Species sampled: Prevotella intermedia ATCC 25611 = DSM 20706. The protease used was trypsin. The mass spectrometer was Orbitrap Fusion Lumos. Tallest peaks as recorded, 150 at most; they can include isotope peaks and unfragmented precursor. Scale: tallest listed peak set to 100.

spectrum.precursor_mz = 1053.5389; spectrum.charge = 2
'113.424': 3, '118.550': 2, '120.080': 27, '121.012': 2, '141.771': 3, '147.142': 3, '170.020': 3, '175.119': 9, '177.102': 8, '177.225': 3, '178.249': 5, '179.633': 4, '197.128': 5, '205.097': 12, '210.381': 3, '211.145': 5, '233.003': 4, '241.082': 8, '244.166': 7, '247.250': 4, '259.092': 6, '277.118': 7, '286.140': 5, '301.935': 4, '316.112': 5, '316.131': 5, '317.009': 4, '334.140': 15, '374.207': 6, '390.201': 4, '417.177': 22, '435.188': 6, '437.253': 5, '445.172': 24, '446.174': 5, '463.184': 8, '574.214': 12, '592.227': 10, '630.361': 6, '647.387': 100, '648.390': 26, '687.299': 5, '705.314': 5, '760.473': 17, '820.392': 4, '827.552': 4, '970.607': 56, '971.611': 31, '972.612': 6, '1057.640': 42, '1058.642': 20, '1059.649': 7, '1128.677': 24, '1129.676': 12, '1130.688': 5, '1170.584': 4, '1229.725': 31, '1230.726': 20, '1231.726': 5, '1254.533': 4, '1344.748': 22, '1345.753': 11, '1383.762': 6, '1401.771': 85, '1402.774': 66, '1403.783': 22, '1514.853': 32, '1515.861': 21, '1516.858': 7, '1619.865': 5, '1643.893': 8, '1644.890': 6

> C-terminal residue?
The residue is arginine (R).

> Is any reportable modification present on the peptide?
Negative.

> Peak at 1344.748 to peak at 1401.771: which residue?
Observed difference: 57.023. Matching residue: glycine (G). Residue mass: 57.021.

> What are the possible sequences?
#1 EEGFEIGDTASPIIPLYVR [confident]

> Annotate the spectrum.
Imm-F at 120.080, y1 at 175.119, int GF-CO at 177.102, int GF at 205.097, int PI at 211.145, b2-H2O at 241.082, b2 at 259.092, int FE at 277.118, int IGD at 286.140, b3 at 316.112, int EGF-H2O at 316.131, int EGF at 334.140, int PLY at 374.207, int FEI at 390.201, a4 at 435.188, y3 at 437.253, b4-H2O at 445.172, b4-H2O iso1 at 446.174, b4 at 463.184, b5-H2O at 574.214, b5 at 592.227, y5-NH3 at 630.361, y5 at 647.387, y5 iso1 at 648.390, b6-H2O at 687.299, b6 at 705.314, y6 at 760.473, y8 at 970.607, y8 iso1 at 971.611, y8 iso2 at 972.612, y9 at 1057.640, y9 iso1 at 1058.642, y9 iso2 at 1059.649, y10 at 1128.677, y10 iso1 at 1129.676, y10 iso2 at 1130.688, y11 at 1229.725, y11 iso1 at 1230.726, y11 iso2 at 1231.726, y12 at 1344.748, y12 iso1 at 1345.753, y13-H2O at 1383.762, y13 at 1401.771, y13 iso1 at 1402.774, y13 iso2 at 1403.783, y14 at 1514.853, y14 iso1 at 1515.861, y14 iso2 at 1516.858, y15 at 1643.893, y15 iso1 at 1644.890

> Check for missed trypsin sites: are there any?
Zero.

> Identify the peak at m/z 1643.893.
At m/z 1643.893 the ion is y15, which denotes the last 15 residues (EIGDTASPIIPLYVR), charge 1+.

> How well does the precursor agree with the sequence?
theoretical_mz=1053.5413; error=-2.3 ppm.

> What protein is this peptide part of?
8-amino-7-oxononanoate synthase (PIOMA14_I_0560, A0A0S3UHR4), residues 329 to 347 (not unique: other genes encoding it, 9).